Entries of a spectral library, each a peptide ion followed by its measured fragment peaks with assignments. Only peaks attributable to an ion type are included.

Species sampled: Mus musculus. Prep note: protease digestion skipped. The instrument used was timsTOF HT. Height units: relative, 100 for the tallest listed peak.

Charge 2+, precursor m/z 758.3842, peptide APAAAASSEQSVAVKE
311.167 95 b4+
354.211 38 a5+
375.223 100 y3+
382.205 26 b5+
446.258 47 y4+
453.245 61 b6+
523.264 24 y10-H2O++
540.281 80 b7+
632.368 37 y6+
722.874 29 y15++
723.370 48 y15++ isotope
749.382 86 p-H2O++
760.425 27 y7+
884.409 23 b10+
1053.504 28 b12-NH3+
1063.528 89 y10+
1205.586 33 y12+
1347.657 32 y14+
P(correct): 0.99